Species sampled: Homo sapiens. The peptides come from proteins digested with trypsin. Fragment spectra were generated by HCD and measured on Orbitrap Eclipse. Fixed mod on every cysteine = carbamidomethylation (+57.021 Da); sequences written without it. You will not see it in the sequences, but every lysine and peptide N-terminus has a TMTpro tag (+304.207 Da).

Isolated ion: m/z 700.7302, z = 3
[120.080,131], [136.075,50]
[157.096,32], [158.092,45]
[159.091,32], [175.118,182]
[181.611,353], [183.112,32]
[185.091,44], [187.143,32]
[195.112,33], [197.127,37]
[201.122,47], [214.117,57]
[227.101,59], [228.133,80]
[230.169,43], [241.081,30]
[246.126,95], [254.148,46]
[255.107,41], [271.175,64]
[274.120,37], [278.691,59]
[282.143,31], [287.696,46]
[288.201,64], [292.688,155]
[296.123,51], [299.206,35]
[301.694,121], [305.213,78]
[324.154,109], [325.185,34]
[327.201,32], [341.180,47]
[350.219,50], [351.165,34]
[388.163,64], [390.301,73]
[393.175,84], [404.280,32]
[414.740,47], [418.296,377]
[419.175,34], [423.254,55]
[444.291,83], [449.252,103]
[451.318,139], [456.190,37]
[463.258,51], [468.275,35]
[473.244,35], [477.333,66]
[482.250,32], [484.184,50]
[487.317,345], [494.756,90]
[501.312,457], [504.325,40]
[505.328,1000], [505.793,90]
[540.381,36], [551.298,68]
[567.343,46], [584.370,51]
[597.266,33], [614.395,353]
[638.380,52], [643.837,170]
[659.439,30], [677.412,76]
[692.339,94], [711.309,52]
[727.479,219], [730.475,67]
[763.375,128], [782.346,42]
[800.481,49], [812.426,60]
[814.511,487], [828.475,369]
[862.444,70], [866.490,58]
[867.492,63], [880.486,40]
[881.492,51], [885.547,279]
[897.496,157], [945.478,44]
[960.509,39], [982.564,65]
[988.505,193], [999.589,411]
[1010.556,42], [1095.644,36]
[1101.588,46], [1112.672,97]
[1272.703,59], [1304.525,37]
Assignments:
- 157.096: GV internal
- 158.092: y1-NH3
- 175.118: y1
- 183.112: SL-H2O internal
- 185.091: SP internal
- 195.112: PP internal
- 201.122: SL internal
- 214.117: GGV internal
- 227.101: PE internal
- 228.133: LN internal
- 246.126: CL-CO internal
- 271.175: y2-NH3
- 274.120: CL internal
- 282.143: SPP internal
- 288.201: y2
- 305.213: cleaved tag
- 324.154: PPE internal
- 327.201: LGGV internal
- 388.163: CLN internal
- 390.301: a1
- 418.296: b1
- 444.291: y4
- 477.333: a2
- 484.184: PPEC internal
- 487.317: b2-H2O
- 501.312: y5
- 505.328: b2
- 584.370: b3-H2O
- 597.266: PPECL internal
- 614.395: y6
- 711.309: PPECLN internal
- 727.479: y7
- 800.481: a5
- 814.511: y8
- 828.475: b5
- 885.547: y9
- 960.509: a6
- 982.564: y10-NH3
- 988.505: b6
- 999.589: y10
- 1095.644: y11-NH3
- 1101.588: b7
- 1112.672: y11
- 1272.703: y12
ID: LSPPECLNASLLGGVLR
Conf.: confident, 99%
Close rivals: none found
Precursor mass error: -2.2 ppm
Share of listed intensity explained: 63%
Bond coverage: 13 of 16
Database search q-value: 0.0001
Precursor neutral mass: 2099.169 Da
Residues the ladder does not order: P3-E5, G14-V15